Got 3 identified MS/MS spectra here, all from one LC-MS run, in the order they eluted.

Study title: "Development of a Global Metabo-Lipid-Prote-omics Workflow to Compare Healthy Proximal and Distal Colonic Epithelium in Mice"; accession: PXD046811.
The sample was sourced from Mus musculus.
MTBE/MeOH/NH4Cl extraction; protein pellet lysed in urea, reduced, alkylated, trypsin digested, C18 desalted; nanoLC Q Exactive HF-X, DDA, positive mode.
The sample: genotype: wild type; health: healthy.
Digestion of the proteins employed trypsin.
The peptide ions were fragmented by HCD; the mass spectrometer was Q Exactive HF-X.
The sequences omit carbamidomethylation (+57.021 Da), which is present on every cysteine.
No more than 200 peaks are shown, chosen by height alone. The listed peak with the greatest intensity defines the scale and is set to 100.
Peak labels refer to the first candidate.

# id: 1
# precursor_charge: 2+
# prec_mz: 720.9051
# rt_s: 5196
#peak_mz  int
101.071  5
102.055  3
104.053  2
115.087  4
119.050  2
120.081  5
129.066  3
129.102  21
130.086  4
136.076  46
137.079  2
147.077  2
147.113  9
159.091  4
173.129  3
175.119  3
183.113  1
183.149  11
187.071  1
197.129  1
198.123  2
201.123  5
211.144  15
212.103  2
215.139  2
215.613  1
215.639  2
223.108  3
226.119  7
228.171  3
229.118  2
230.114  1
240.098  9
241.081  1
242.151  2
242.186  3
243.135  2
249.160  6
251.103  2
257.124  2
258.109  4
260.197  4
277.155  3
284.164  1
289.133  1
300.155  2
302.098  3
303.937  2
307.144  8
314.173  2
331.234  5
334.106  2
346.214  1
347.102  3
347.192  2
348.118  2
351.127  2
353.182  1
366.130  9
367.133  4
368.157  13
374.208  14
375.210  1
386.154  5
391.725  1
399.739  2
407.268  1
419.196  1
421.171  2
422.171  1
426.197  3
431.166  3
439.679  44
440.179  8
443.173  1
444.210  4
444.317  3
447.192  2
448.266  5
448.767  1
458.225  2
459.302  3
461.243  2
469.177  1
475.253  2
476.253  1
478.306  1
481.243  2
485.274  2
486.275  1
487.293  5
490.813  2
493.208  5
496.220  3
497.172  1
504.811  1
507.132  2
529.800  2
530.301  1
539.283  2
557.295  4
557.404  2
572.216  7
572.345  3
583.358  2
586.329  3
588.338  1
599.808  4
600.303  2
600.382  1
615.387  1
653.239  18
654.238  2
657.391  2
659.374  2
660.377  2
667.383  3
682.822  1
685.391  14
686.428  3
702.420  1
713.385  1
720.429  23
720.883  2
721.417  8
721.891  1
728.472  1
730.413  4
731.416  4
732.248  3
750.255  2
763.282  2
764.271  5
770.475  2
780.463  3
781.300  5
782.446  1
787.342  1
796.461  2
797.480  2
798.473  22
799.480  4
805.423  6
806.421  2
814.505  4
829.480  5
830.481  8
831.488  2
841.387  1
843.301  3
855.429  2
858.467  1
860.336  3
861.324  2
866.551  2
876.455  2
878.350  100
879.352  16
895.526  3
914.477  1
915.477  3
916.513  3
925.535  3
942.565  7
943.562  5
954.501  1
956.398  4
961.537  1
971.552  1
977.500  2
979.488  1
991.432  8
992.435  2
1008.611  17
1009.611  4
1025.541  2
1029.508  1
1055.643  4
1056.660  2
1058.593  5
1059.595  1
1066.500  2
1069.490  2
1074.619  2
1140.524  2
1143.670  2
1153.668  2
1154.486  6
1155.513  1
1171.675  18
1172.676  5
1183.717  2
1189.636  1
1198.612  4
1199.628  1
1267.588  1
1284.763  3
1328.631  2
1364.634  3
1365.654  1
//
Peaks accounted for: y1 (147.113), y2 (260.197), y3 (331.234), y4 (444.317), y5 (557.404), y7 (814.505), y8 (942.565), y9 (1055.643), y10 (1183.717), b2 (258.109), y1-H2O (129.102), y1-NH3 (130.086), y7-NH3 (797.480), y8-NH3 (925.535), y10-H2O 2+ (583.358), b2-H2O (240.098), b2-NH3 (241.081), b3-H2O (368.157), b4-H2O (481.243), b8-H2O (979.488), a1 (102.055), a2 (230.114), imm. Q (101.071), y8 isotope (943.562)
Assignment: EQQLQQELLALK
Confidence: 90%
Mass error: -1.9 ppm
Matched intensity: 13%
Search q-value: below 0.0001
Protein's organism: Mus musculus
Observed mass: 1439.796 Da
Likely interfering peptide: LKAGDTVIPLYIPQCGECK/3 at m/z 721.37, with b2 (242.186), y2 (307.144), b5 (485.274), y4 (493.208), y5 (653.239), b7 (685.391), y6 (781.300), b8 (798.473), y7 (878.350), b9 (895.526), y8 (991.432), b10 (1008.611), b11 (1171.675), y10 (1267.588), b12 (1284.763), y11 (1364.634)

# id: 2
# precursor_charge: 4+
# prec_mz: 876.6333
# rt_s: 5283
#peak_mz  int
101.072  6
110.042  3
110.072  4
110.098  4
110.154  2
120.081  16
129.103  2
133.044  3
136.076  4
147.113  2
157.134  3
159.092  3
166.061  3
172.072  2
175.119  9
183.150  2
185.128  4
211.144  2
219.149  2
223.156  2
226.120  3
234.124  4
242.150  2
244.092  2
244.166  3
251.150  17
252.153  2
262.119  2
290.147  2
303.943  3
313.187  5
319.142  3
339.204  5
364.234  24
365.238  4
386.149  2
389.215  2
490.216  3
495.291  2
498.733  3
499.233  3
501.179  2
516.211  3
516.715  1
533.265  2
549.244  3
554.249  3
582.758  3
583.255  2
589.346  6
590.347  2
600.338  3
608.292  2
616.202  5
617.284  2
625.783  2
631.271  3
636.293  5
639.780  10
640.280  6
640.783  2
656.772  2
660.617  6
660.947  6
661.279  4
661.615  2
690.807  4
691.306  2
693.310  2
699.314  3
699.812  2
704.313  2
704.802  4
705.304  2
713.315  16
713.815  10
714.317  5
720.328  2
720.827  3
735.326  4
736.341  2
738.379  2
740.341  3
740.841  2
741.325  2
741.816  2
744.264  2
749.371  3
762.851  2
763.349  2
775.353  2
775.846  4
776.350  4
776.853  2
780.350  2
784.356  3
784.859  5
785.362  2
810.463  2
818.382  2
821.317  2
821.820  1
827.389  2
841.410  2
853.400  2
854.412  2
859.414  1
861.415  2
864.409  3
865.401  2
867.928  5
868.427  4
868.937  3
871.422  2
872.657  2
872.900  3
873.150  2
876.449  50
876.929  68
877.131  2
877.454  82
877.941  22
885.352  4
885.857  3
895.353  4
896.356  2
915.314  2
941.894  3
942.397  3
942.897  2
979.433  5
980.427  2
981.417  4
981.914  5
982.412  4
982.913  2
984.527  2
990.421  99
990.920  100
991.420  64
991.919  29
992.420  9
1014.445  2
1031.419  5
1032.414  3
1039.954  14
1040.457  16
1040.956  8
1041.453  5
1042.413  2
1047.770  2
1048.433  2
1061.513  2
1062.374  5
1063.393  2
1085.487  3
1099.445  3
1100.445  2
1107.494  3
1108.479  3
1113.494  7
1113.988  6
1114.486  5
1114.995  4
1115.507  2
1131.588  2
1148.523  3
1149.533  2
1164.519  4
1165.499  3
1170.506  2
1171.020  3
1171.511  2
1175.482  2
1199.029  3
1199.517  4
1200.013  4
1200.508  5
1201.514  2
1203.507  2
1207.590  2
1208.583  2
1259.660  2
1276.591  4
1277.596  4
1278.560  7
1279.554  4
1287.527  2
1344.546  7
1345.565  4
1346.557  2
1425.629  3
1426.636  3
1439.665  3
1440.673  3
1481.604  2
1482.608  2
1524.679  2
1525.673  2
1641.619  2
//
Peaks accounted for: y1 (175.119), y2 (290.147), y3 (389.215), y4 (549.244), y5 (735.326), y6 (895.353), y7 (1042.413), y8 (1099.445), y10 (1287.527), y11 (1344.546), y12 (1481.604), y13 (1641.619), y13 2+ (821.317), y14 2+ (885.352), y15 2+ (941.894), y16 2+ (990.421), y16 3+ (660.617), y17 2+ (1039.954), y18 2+ (1113.494), y19 2+ (1170.506), y20 2+ (1199.029), b2 (251.150), b3 (364.234), b5 (589.346), b6 (749.371), b7 (864.409), b8 (979.433), b8 2+ (490.216), b9 (1107.494), b9 2+ (554.249), b10 (1164.519), b10 2+ (582.758), b11 (1278.560), b11 2+ (639.780), b12 (1425.629), b12 2+ (713.315), b13 (1524.679), b13 2+ (762.851), b15 2+ (867.928), y16-H2O 2+ (981.417), b11-NH3 2+ (631.271), b12-H2O 2+ (704.313), b12-NH3 2+ (704.802), b15-NH3 2+ (859.414), a2 (223.156), GN internal (172.072), IP-CO internal (183.150), IP internal (211.144), PQ internal (226.120), NF-CO internal (234.124), LQ internal (242.150), DQ internal (244.092), NF internal (262.119), GNF internal (319.142), IPQ internal (339.204), PQC internal (386.149), IPQC internal (499.233), PQCD internal (501.179), PQCDD internal (616.202), PLQCH internal (636.293), PLQCHG internal (693.310), PQCDDQ internal (744.264), imm. Q (101.072), imm. H (110.072), imm. F (120.081), imm. C(cam) (133.044), imm. W (159.092), b2 isotope (252.153), b3 isotope (365.238), b10 2+ isotope (583.255), b5 isotope (590.347), b11 2+ isotope (640.280), b11 2+ 2nd isotope (640.783), y16 3+ isotope (660.947), y16 3+ 2nd isotope (661.279), y16 3+ 3rd isotope (661.615), b12-NH3 2+ isotope (705.304), b12 2+ isotope (713.815), b12 2+ 2nd isotope (714.317), b13 2+ isotope (763.349), y13 2+ isotope (821.820), b15 2+ isotope (868.427), y14 2+ isotope (885.857), y6 isotope (896.356), y15 2+ isotope (942.397), y15 2+ 2nd isotope (942.897), y16-H2O 2+ isotope (981.914), y16-H2O 2+ 2nd isotope (982.412), y16-H2O 2+ 3rd isotope (982.913), y16 2+ isotope (990.920), y16 2+ 2nd isotope (991.420), y16 2+ 3rd isotope (991.919), y17 2+ isotope (1040.457), y17 2+ 2nd isotope (1040.956), y17 2+ 3rd isotope (1041.453), y8 isotope (1100.445), y18 2+ isotope (1113.988), y18 2+ 2nd isotope (1114.486), y18 2+ 3rd isotope (1114.995), b11 isotope (1279.554), b12 isotope (1426.636), y12 isotope (1482.608), b13 isotope (1525.673)
Assignment: IHIPQCDDQGNFVPLQCHGSTGFCWCVDR
Confidence: 99%
Mass error: -0.6 ppm
Matched intensity: 61%
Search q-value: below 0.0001
Observed mass: 3502.504 Da
Likely interfering peptide: AIQYGASAHDWMFRV/2 at m/z 876.42, with b2 (185.128), b3 (313.187), y5 (738.379), y6 (853.400), y11 (1276.591)

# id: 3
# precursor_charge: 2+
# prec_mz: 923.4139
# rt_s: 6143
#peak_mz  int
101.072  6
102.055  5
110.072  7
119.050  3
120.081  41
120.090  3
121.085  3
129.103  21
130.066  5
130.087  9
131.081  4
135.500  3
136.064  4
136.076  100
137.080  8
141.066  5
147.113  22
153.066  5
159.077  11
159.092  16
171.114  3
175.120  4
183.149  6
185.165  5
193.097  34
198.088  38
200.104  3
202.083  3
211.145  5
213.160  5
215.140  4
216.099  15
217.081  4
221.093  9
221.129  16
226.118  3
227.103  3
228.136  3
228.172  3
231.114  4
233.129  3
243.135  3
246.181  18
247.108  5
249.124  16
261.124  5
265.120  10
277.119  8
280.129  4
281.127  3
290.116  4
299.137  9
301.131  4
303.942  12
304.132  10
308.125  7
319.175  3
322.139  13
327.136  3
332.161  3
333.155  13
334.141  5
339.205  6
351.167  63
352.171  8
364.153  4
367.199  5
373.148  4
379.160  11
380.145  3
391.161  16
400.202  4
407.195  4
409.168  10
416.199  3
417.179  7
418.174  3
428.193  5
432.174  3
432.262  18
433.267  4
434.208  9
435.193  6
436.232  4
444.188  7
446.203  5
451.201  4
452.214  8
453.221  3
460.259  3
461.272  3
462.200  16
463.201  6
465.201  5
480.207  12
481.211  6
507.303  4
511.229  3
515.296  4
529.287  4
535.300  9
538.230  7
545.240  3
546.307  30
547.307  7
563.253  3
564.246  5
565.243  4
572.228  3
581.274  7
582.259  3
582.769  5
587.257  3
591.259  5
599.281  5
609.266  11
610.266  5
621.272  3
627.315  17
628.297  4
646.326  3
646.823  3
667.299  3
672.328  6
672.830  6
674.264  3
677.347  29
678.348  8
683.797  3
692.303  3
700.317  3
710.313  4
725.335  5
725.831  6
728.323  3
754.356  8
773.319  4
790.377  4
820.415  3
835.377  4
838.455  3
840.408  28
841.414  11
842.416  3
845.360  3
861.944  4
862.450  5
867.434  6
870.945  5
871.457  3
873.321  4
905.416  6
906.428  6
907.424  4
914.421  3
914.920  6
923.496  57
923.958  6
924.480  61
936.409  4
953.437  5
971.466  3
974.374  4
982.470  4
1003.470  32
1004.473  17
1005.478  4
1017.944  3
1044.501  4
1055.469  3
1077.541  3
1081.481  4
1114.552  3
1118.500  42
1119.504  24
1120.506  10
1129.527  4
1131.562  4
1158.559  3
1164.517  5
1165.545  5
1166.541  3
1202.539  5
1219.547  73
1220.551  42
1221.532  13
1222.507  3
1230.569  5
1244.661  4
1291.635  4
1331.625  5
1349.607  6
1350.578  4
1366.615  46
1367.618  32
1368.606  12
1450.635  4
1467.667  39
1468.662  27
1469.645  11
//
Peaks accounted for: y1 (147.113), y2 (246.181), y3 (432.262), y4 (546.307), y5 (677.347), y6 (840.408), y7 (1003.470), y8 (1118.500), y9 (1219.547), y10 (1366.615), y11 (1467.667), b2 (159.077), b3 (216.099), b4 (379.160), b5 (480.207), b7 (728.323), y1-H2O (129.103), y1-NH3 (130.087), y2-H2O (228.172), y11-NH3 (1450.635), y11-H2O 2+ (725.335), y13-H2O 2+ (835.377), b2-H2O (141.066), b3-H2O (198.088), b5-H2O (462.200), b6-H2O (609.266), b7-H2O (710.313), a2 (131.081), a4 (351.167), a5 (452.214), GY-CO internal (193.097), TD internal (217.081), GY internal (221.093), TF-CO internal (221.129), TF-H2O internal (231.114), YT-H2O internal (247.108), TF internal (249.124), YT internal (265.120), SGY-H2O internal (290.116), YY-CO internal (299.137), NW internal (301.131), GYT-H2O internal (304.132), SGY internal (308.125), GYT internal (322.139), YY internal (327.136), FTD internal (364.153), TDY internal (380.145), NWV internal (400.202), MNW internal (432.174), TFTD internal (465.201), imm. F (120.081), imm. Y (136.076), imm. W (159.092), imm. F isotope (121.085), imm. Y isotope (137.080), a4 isotope (352.171), y3 isotope (433.267), a5 isotope (453.221), b5-H2O isotope (463.201), b5 isotope (481.211), y4 isotope (547.307), b6-H2O isotope (610.266), y5 isotope (678.348), y11-H2O 2+ isotope (725.831), y6 isotope (841.414), y6 2nd isotope (842.416), y7 isotope (1004.473), y7 2nd isotope (1005.478), y8 isotope (1119.504), y8 2nd isotope (1120.506), y9 isotope (1220.551), y10 isotope (1367.618), y11 isotope (1468.662)
Assignment: ASGYTFTDYYMNWVK
Confidence: 99%
Mass error: +2.9 ppm
Matched intensity: 62%
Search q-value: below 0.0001
Observed mass: 1844.813 Da
Likely interfering peptide: LGQHVPTLHPTSEELTIAGMTFTTFDLGGHEQAR/4 at m/z 923.71, with b2 (171.114), y1 (175.120), b4 (436.232), b5 (535.300), y7 (754.356), y9 (982.470)